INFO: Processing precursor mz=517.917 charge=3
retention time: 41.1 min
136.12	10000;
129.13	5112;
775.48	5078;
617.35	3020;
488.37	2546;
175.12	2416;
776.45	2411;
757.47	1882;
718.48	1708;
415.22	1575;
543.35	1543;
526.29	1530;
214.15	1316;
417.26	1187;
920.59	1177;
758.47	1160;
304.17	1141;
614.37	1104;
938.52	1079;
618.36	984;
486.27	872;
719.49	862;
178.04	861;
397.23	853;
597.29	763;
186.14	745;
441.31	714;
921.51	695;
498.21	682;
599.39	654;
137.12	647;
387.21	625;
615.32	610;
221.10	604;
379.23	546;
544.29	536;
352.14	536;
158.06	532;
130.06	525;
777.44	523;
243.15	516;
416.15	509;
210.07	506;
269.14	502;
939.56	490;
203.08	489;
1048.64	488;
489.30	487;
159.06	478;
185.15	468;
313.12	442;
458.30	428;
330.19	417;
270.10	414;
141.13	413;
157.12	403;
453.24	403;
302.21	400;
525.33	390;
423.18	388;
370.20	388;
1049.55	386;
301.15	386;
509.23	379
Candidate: [Carbamidomethyl]-VGSNAGAYGTEALER
Chance of being right: 0.85
Molecular formula: C64H102N20O25
Calculated mass: 1550.7325 Da
Explained intensity: 76%
Neutral mass: 1550.729 Da
Fragment matches: 175.12 is y1 | 304.17 is y2 | 417.26 is y3 | 488.37 is y4 | 617.35 is y5 | 718.48 is y6 | 775.48 is y7 | 938.52 is y8 | 214.15 is b2 | 301.15 is b3 | 415.22 is b4 | 486.27 is b5 | 543.35 is b6 | 614.37 is b7 | 599.39 is y5-H2O | 757.47 is y7-H2O | 397.23 is b4-H2O | 526.29 is b6-NH3 | 597.29 is b7-NH3 | 129.13 is a1 | 186.14 is a2 | 387.21 is a4 | 458.30 is a5 | 136.12 is imm(Y) | 416.15 is b4 isotope | 489.30 is y4 isotope | 544.29 is b6 isotope | 618.36 is y5 isotope | 719.49 is y6 isotope | 758.47 is y7-H2O isotope | 776.45 is y7 isotope | 939.56 is y8 isotope

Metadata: The digestion used trypsin. How were the ions fragmented? By HCD. MS2 resolution: low (0.5 m/z tolerance).